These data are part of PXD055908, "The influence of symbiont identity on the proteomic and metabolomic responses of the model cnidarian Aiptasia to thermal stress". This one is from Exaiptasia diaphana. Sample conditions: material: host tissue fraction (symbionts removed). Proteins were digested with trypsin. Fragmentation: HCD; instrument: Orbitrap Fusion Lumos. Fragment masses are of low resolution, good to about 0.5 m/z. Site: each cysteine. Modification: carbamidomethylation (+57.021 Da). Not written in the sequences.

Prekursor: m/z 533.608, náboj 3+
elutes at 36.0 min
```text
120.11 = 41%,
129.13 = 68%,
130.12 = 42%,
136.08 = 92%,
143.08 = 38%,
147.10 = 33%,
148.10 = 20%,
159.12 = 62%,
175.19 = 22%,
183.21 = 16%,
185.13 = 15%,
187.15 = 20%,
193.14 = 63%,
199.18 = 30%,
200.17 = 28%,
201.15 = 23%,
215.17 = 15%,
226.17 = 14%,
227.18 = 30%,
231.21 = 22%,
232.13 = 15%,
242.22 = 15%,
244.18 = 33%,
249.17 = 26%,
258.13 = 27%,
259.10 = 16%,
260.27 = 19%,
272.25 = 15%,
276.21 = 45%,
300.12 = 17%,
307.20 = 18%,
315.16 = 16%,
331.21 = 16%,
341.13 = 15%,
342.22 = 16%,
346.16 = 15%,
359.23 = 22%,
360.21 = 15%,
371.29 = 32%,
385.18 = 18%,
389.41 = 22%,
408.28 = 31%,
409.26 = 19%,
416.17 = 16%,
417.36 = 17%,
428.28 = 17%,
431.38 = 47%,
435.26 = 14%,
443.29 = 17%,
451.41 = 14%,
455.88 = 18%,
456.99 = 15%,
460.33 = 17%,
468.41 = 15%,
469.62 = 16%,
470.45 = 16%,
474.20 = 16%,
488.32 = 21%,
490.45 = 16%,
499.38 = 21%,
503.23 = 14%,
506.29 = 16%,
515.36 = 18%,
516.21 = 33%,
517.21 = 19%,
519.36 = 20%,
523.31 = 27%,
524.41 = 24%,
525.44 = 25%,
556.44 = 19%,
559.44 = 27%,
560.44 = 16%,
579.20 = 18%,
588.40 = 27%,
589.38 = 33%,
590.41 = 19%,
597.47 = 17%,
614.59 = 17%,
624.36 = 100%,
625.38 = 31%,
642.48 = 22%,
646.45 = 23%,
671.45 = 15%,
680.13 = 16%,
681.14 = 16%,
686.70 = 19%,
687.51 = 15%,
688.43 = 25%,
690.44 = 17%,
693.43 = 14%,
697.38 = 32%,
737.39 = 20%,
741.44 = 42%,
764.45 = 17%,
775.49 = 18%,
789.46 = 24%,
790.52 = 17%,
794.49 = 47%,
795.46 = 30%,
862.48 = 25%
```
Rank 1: AKDILTYGITDTCK - 99%
Calculated monoisotopic mass: 1597.8022 Da
Matched intensity: 24%
Backbone bonds with an ion: 11 of 13
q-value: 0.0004
Source protein: Vitellogenin (A0A913YHD6)
Order not fixed by the main ion series: K2-D3, L5-T6
Matched peaks:
imm(Y): 136.08
y1: 147.10
b2-17: 183.21
y2: 307.20
b3: 315.16
y3: 408.28
b4: 428.28
b9(2+): 488.32
y4-17: 506.29
y4: 523.31
y5: 624.36
y5 isotope: 625.38
b6: 642.48
y6: 737.39
y13(2+): 764.45
y7: 794.49
y7 isotope: 795.46
b8: 862.48